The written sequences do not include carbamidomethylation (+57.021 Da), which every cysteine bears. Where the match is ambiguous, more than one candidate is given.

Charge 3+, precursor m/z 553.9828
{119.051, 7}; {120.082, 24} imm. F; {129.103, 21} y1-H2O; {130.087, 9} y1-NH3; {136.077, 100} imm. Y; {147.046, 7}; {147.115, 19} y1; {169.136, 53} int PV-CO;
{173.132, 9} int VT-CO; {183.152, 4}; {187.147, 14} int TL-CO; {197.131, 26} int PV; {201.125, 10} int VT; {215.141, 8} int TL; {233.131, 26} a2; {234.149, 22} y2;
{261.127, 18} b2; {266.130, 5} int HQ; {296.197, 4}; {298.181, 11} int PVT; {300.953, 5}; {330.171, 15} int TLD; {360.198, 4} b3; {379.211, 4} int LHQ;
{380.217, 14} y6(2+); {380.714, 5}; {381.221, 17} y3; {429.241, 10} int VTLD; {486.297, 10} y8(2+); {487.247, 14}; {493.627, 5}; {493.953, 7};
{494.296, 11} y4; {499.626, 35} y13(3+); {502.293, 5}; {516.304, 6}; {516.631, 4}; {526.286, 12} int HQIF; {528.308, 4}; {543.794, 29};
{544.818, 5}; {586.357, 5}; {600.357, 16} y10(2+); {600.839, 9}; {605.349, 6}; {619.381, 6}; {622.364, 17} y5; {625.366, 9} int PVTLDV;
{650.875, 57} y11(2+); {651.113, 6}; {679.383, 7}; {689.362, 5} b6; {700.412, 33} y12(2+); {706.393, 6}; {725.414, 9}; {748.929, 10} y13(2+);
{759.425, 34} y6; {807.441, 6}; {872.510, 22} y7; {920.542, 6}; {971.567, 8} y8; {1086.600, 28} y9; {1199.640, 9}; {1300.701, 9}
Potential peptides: {"YPVTLDVLHQIFSK": "99%"}
Precursor mass error: +14.1 ppm | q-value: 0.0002 | Measured neutral mass: 1658.927 Da | Cleavage: one end was not made by the enzyme | Residues the ladder does not order: none

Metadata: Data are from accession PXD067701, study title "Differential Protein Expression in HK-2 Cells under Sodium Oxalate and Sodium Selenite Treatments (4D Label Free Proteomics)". Origin (species): Homo sapiens. Sample details: strain: HK-2; material: cells; treatment: sodium oxalate. Peptides were generated by digestion with trypsin. MS/MS on Q Exactive, fragmentation by HCD.